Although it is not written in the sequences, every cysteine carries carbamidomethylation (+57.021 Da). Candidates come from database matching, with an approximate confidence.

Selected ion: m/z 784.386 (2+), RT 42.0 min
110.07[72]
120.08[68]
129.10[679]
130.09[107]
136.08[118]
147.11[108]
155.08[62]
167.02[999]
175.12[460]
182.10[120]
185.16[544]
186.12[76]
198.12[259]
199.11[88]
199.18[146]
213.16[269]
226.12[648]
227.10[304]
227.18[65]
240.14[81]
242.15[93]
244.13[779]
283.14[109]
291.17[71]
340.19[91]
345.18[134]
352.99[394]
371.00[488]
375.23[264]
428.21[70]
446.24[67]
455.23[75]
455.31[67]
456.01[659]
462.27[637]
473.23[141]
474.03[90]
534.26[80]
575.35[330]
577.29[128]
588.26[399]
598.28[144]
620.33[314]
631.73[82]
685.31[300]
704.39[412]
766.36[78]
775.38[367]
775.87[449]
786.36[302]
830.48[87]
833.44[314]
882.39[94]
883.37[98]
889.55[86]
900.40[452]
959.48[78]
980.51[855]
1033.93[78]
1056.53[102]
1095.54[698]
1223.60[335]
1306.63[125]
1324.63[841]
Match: N[+0.9840]KTQDFEELSSIR (secure, 99%)
Modifications: deamidation on N1; Chemical formula: C66H106N18O26; Calculated monoisotopic mass: 1566.7526 Da; Intensity explained: 50%; Bond coverage: 10 of 12; Protein match: Tribbles homolog 2 (TRIB2, Q92519); Location: 19-31; Protein's organism: Homo sapiens; Residues whose order the peaks leave open: N1-K2, S11-I12
Assigned peaks:
- 120.08: immonium F
- 175.12: y(1)
- 226.12: b(2)-H2O
- 227.10: b(2)-NH3
- 244.13: b(2)
- 345.18: b(3)
- 375.23: y(3)
- 455.23: b(4)-H2O
- 462.27: y(4)
- 473.23: b(4)
- 575.35: y(5)
- 588.26: b(5)
- 704.39: y(6)
- 775.38: prec-H2O 2+
- 775.87: prec-NH3 2+
- 833.44: y(7)
- 980.51: y(8)
- 1095.54: y(9)
- 1223.60: y(10)
- 1306.63: y(11)-H2O
- 1324.63: y(11)

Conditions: Sample: Homo sapiens. Proteins were proteolysed with trypsin. Fragmentation was done with HCD.